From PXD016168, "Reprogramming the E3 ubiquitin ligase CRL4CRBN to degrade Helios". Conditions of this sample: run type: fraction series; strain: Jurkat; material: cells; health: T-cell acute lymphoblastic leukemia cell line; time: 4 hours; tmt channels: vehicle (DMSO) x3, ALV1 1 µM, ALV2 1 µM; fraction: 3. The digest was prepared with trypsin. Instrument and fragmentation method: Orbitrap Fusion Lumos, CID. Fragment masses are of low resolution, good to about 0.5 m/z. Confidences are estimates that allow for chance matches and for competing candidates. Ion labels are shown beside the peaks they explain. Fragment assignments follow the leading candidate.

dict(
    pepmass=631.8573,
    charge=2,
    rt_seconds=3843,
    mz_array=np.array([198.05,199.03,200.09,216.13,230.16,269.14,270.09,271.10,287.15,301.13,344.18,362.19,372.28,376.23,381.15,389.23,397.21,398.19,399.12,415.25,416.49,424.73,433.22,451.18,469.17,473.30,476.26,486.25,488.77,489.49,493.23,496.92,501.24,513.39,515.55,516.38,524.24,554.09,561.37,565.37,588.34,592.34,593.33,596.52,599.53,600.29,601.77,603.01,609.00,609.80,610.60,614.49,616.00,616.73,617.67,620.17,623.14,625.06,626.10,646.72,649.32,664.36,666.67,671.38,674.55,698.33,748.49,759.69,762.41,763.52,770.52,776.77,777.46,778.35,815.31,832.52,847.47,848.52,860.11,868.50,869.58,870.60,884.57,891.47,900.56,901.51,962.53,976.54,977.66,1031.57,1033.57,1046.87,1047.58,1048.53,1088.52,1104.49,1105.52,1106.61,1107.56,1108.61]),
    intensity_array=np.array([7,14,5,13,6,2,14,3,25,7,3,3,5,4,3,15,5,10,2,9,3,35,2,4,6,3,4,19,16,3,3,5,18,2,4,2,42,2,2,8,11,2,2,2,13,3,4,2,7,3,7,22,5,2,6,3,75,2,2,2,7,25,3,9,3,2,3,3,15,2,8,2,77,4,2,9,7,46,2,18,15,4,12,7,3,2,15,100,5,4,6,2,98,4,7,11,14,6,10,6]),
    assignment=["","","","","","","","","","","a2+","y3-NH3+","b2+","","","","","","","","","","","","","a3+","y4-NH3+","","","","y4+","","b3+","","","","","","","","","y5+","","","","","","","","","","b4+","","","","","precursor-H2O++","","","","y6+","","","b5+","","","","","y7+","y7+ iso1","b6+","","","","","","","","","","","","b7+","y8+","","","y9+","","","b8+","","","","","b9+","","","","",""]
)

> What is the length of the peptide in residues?
10 amino acid residues.

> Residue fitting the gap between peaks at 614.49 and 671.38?
gap=56.89; residue=glycine (G); residue mass=57.02

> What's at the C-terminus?
Arginine, written R.

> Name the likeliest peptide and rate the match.
[+229.1629]-AAELGVNFGR
Assignment confidence: 99%